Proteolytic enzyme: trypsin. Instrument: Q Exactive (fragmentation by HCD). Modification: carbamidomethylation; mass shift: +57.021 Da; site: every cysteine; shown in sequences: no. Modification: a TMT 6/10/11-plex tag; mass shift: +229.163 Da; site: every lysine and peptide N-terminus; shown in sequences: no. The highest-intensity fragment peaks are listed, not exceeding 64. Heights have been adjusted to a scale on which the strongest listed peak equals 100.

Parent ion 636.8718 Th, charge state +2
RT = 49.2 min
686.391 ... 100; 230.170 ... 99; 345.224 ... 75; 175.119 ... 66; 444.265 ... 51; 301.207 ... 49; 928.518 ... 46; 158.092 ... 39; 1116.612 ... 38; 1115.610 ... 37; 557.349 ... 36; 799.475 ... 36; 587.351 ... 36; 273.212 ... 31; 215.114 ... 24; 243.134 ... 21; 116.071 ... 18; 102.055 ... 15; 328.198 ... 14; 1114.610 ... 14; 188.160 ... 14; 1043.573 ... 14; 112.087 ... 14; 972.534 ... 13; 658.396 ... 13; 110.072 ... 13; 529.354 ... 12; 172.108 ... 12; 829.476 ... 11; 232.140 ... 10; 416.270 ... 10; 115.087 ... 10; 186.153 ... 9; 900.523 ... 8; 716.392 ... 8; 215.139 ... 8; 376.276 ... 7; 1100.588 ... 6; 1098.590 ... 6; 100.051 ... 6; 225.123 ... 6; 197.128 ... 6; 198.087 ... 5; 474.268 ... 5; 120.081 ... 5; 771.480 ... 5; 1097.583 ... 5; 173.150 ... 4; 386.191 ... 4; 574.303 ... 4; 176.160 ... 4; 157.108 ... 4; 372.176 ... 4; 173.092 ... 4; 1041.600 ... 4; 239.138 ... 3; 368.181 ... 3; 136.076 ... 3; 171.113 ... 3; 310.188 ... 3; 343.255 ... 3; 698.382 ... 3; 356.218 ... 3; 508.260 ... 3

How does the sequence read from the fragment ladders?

Precursor m/z 636.8718 at 2+ works out to 1271.729 Da neutral mass.

Start at 19.018 (water plus a proton) and follow the y series from the C-terminus:
y1 175.119: +156.101 = R
y2 232.140: +57.021 = G
y3 345.224: +113.084 = L/I
y4 474.268: +129.044 = E
y5 587.351: +113.083 = L/I
y6 716.392: +129.041 = E
y7 829.476: +113.084 = L/I
y8 972.534: +143.058 = E(+14.02)
Last y ion to whole peptide (MH+): 300.20 = A with the terminal +229.16

From the N-terminus, the b series, with one proton (1.007) as its origin:
b1 301.207: +300.200 = A with the terminal +229.16
b2 444.265: +143.058 = E(+14.02)
b3 557.349: +113.084 = L/I
b4 686.391: +129.042 = E
b5 799.475: +113.084 = L/I
b6 928.518: +129.043 = E
b7 1041.600: +113.082 = L/I
Difference between MH+ less water and the last b ion: 213.13 = possibly G + R, or N + V (order not shown)

The matched peptide is AE(+14.02)LELELGR, calculated mass 1271.729 Da. Telling L from I takes more than these masses.

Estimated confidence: highly likely, 90%
Ions assigned: b4+ = 686.391; whole tag = 230.170; y3+ = 345.224; y1+ = 175.119; b2+ = 444.265; b1+ = 301.207; b6+ = 928.518; y1-NH3+ = 158.092; b3+ = 557.349; b5+ = 799.475; y5+ = 587.351; a1+ = 273.212; y2-NH3+ = 215.114; int LE = 243.134; imm(E) = 102.055; y3-NH3+ = 328.198; imm(R-NH3) = 112.087; y8+ = 972.534; a4+ = 658.396; a3+ = 529.354; y7+ = 829.476; y2+ = 232.140; a2+ = 416.270; a6+ = 900.523; y6+ = 716.392; int LE-CO = 215.139; int LE-H2O = 225.123; y4+ = 474.268; a5+ = 771.480; int E(+14.02)LE = 386.191; y1-H2O+ = 157.108; int ELE = 372.176; b7+ = 1041.600; int E(+14.02)LE-H2O = 368.181; int LG = 171.113; y6-H2O+ = 698.382; int LEL = 356.218